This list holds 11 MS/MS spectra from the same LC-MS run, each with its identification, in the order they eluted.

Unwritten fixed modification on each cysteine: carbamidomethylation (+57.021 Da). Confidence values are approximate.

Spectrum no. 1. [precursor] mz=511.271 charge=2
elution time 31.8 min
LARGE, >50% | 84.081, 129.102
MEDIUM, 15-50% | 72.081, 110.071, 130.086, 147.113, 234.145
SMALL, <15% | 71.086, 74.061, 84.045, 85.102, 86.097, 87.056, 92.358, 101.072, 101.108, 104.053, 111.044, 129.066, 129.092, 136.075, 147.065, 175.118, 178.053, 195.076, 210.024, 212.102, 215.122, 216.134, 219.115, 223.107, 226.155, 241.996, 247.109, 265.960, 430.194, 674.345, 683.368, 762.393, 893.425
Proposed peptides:
- KMTQEAVSK [0.98]
Fragment assignments:
imm. V: 72.081
imm. T: 74.061
imm. E-H2O: 84.045
imm. K-NH3: 84.081
imm. Q: 101.072
a1: 101.108
imm. M: 104.053
y1-H2O: 129.102
y1-NH3: 130.086
y1: 147.113
y2-H2O: 216.134
y2: 234.145
int TQEA: 430.194
y7: 762.393
y8: 893.425

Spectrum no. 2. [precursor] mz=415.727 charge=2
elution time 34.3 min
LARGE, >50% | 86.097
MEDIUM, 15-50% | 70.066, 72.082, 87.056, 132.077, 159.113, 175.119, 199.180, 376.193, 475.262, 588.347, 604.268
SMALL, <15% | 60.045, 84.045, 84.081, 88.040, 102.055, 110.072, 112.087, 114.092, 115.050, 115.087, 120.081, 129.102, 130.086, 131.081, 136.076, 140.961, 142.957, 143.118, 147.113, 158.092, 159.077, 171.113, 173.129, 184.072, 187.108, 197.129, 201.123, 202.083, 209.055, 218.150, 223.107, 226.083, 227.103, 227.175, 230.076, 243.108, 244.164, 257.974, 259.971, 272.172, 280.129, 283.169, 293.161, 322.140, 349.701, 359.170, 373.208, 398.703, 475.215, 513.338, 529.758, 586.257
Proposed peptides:
- NQLVSNR [0.95]
Fragment assignments:
imm. S: 60.045
imm. V: 72.082
imm. Q-NH3: 84.045
imm. L/I: 86.097
a1: 87.056
imm. R-NH3: 112.087
y1-NH3: 158.092
int VS-CO: 159.113
y1: 175.119
int SN-H2O: 184.072
int VS: 187.108
int SN: 202.083
b2-NH3: 226.083
b2: 243.108
y6-H2O++: 349.701
y3-NH3: 359.170
y3: 376.193
y4: 475.262
y5: 588.347

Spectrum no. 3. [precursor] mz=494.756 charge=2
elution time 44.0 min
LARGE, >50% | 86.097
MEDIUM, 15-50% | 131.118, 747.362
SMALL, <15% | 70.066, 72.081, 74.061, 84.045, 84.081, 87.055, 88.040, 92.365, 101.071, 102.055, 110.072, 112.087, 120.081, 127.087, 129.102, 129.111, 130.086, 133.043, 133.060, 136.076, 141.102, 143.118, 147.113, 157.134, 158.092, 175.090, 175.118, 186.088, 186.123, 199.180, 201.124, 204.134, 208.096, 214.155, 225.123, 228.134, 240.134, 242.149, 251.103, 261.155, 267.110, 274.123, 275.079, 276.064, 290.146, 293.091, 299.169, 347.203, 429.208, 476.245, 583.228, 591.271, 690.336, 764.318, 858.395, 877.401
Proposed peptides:
- LQGVDEATR [0.99]
Fragment assignments:
imm. V: 72.081
imm. T: 74.061
imm. E-H2O: 84.045
imm. L/I: 86.097
imm. D: 88.040
imm. Q: 101.071
imm. E: 102.055
imm. R-NH3: 112.087
y1-NH3: 158.092
y1: 175.118
int QG: 186.088
a2: 214.155
b2-NH3: 225.123
b2: 242.149
b3: 299.169
y3: 347.203
y8-H2O++: 429.208
y4: 476.245
y5: 591.271
y6: 690.336
y7: 747.362
y8-NH3: 858.395

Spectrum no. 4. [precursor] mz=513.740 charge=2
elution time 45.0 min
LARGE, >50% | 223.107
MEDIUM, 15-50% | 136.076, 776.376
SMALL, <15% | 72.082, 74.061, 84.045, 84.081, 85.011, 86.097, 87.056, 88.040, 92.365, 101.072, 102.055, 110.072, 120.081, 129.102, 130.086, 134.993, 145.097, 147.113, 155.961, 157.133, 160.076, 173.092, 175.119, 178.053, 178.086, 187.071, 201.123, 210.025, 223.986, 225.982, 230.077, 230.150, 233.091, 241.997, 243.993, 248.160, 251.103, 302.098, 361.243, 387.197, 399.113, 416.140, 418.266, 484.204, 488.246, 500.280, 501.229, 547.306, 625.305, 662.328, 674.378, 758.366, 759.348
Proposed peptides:
- SYNDEGLTK [0.99]
Fragment assignments:
imm. T: 74.061
imm. E-H2O: 84.045
imm. K-NH3: 84.081
imm. L/I: 86.097
imm. N: 87.056
imm. D: 88.040
imm. E: 102.055
y1-H2O: 129.102
y1-NH3: 130.086
imm. Y: 136.076
y1: 147.113
int EG: 187.071
y4-NH3++: 201.123
a2: 223.107
int ND: 230.077
y2-H2O: 230.150
b2-H2O: 233.091
y2: 248.160
b2: 251.103
int DEG: 302.098
y3: 361.243
int NDEG: 416.140
y4: 418.266
y5: 547.306
y6: 662.328
y7-H2O: 758.366
y7-NH3: 759.348
y7: 776.376

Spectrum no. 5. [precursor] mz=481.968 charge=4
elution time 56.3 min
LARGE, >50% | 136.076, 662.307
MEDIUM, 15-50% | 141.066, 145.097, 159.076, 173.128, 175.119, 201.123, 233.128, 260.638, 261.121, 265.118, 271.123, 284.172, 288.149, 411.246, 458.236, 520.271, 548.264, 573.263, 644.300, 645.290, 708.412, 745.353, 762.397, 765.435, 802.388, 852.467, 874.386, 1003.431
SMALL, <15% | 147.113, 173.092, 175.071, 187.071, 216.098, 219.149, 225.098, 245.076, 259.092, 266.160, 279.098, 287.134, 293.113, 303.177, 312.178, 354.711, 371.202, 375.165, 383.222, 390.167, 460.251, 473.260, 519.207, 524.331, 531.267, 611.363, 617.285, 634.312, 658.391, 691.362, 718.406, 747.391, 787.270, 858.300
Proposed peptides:
- MRPYNPYEETADSSHK [0.99]
Fragment assignments:
imm. Y: 136.076
int TA-CO: 145.097
y1: 147.113
int TA: 173.092
int SS: 175.071
int SH: 225.098
int PY-CO: 233.128
int EE: 259.092
int PY: 261.121
int YE-CO: 265.118
y2-H2O: 266.160
b2-NH3: 271.123
y2: 284.172
y5++: 287.134
b2: 288.149
int YE: 293.113
y3: 371.202
int PYN: 375.165
int PYE: 390.167
y4: 458.236
int PYEE: 519.207
a4: 520.271
int RPYN: 531.267
b4: 548.264
y5: 573.263
a5: 634.312
y6: 644.300
b5: 662.307
y7: 745.353
y8: 874.386
y9: 1003.431
Further peaks fit a co-eluting peptide: GEYDESGPSIVHR (3+, m/z 482.56): y1 175.119, b2 187.071, y2 312.178, y3 411.246, y4 524.331, y5 611.363, y6 708.412, y7 765.435, y8 852.467

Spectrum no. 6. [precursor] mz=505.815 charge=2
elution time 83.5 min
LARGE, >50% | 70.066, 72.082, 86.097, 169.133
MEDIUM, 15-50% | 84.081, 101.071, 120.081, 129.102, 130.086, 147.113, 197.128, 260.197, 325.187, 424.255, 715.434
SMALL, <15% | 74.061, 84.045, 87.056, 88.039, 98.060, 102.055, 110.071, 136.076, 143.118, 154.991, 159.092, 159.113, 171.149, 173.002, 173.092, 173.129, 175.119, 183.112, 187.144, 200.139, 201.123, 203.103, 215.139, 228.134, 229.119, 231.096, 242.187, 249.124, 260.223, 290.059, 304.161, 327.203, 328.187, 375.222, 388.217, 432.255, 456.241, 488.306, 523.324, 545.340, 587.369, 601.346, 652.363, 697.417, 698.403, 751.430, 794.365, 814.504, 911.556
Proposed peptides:
- VPVQVIDLK [0.99]
Fragment assignments:
imm. P: 70.066
imm. V: 72.082
imm. Q-NH3: 84.045
imm. K-NH3: 84.081
imm. L/I: 86.097
imm. D: 88.039
imm. Q: 101.071
y1-H2O: 129.102
y1-NH3: 130.086
y1: 147.113
a2: 169.133
b2: 197.128
int VQ-CO: 200.139
int ID-CO: 201.123
int VQ: 228.134
int ID: 229.119
y2-H2O: 242.187
y2: 260.197
int PVQ: 325.187
int VQV: 327.203
int VID: 328.187
y3: 375.222
b4: 424.255
int QVID: 456.241
y4: 488.306
b5: 523.324
y5: 587.369
int PVQVID: 652.363
y6-H2O: 697.417
y6-NH3: 698.403
y6: 715.434
b7: 751.430
y7: 814.504
y8: 911.556

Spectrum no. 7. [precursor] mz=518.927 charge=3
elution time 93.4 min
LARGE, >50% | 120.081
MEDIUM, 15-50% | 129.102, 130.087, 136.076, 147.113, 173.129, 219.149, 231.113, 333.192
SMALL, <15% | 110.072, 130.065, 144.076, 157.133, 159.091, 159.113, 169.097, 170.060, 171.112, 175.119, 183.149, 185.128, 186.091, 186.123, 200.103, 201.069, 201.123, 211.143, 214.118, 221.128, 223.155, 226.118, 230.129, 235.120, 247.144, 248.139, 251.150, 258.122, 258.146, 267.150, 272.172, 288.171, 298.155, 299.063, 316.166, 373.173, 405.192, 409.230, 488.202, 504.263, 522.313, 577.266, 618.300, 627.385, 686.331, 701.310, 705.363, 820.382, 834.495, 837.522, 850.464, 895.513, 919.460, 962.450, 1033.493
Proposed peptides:
- QFFVNVDKEDWK [0.99]
Fragment assignments:
imm. F: 120.081
y1-H2O: 129.102
y1-NH3: 130.087
y1: 147.113
imm. W: 159.091
int VN-CO: 186.123
int VN: 214.118
int FV-CO: 219.149
int FV: 247.144
a2: 248.139
b2-H2O: 258.122
int KE: 258.146
y2-NH3: 316.166
y2: 333.192
int DKE: 373.173
b3-H2O: 405.192
int DKED: 488.202
b4-H2O: 504.263
y4: 577.266
b5-H2O: 618.300
y5: 705.363
y6: 820.382
y7: 919.460
y8: 1033.493

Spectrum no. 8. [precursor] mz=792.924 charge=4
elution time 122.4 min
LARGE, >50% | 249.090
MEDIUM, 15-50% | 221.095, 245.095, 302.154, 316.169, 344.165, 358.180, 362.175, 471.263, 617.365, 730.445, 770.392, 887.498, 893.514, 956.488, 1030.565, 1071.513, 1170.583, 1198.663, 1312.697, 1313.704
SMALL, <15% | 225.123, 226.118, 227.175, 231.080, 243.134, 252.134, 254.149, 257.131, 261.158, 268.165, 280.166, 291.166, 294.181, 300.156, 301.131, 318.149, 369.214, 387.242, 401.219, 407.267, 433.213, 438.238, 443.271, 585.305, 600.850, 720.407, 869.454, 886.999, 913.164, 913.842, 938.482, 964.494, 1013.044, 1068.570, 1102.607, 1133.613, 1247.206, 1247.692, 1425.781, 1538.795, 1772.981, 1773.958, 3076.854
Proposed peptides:
- M(+15.99)TLAPM(+15.99)LLLENHPIHLNPAHYISEIIR [0.90]
Fragment assignments:
a2: 221.095
int LE-H2O: 225.123
int LL: 227.175
b2-H2O: 231.080
int LE: 243.134
int PM(+15.99): 245.095
b2: 249.090
int HY: 301.131
b3-H2O: 344.165
int PM(+15.99)L: 358.180
b3: 362.175
b4-CH4SO: 369.214
b4: 433.213
y11+++: 438.238
int PM(+15.99)LL: 471.263
y5: 617.365
y6: 730.445
y15++: 886.999
y15++ M+1: 887.498
y7: 893.514
y8: 1030.565
y18-NH3++: 1068.570
y19++: 1133.613
y10: 1198.663
y11: 1312.697
y11 M+1: 1313.704
y12: 1425.781
y15: 1772.981

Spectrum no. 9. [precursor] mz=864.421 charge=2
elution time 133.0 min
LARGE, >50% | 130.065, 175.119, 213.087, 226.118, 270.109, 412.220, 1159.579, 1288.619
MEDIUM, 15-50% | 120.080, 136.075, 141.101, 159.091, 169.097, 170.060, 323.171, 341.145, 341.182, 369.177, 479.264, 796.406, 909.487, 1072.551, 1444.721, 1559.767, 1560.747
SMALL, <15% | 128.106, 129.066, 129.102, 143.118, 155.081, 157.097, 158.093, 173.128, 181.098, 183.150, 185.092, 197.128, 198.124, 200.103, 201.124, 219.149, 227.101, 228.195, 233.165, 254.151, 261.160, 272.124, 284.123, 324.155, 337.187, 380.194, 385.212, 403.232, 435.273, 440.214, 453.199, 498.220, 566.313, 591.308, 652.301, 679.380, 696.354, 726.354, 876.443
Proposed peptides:
- APDGVESYITEMFLR [0.99]
Fragment assignments:
imm. F: 120.080
int GV-CO: 129.102
imm. Y: 136.075
a2: 141.101
int GV: 157.097
y1-NH3: 158.093
b2: 169.097
y1: 175.119
int PD-CO: 185.092
int PD: 213.087
int FL-CO: 233.165
int FL: 261.160
int PDG: 270.109
int DGV: 272.124
b3: 284.123
b4: 341.145
int PDGV: 369.177
a5: 412.220
y3: 435.273
b5: 440.214
int PDGVE: 498.220
y4: 566.313
y6: 796.406
y7: 909.487
y8: 1072.551
y9: 1159.579
y10: 1288.619
y12: 1444.721

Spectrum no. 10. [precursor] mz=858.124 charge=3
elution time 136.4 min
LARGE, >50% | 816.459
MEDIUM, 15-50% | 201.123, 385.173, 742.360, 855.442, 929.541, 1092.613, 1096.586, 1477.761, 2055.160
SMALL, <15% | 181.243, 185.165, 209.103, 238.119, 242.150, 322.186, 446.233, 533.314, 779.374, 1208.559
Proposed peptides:
- AHLYQEILQPSAEYLGSLLGVDR [0.90]
Fragment assignments:
int SL: 201.123
b2: 209.103
int LQ: 242.150
b3: 322.186
int PSAE: 385.173
y4: 446.233
b6: 742.360
y8: 816.459
b7: 855.442
y9: 929.541
y10: 1092.613
b9: 1096.586

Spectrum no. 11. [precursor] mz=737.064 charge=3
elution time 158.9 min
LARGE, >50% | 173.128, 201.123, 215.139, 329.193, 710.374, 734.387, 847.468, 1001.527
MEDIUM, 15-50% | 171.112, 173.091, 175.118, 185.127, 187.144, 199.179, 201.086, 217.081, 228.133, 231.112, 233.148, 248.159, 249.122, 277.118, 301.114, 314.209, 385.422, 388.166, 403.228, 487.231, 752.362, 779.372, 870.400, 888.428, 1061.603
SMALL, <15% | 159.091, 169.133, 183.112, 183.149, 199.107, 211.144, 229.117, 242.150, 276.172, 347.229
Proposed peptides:
- VSEKDIESIFTIICNLVTK [0.90]
Fragment assignments:
y2: 248.159
int LVT: 314.209
y3: 347.229
int ICN: 388.166
int CNLV: 487.231
y6: 734.387
y7: 847.468
b8: 888.428
b9: 1001.527
y9: 1061.603

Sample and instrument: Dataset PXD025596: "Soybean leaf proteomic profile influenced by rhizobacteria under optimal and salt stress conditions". Derived from Glycine max. Sample conditions: material: leaf; setting: growth chamber, vermiculite; time: 28 days after planting. The sample was digested using trypsin. What were the spectra measured on? Q Exactive HF.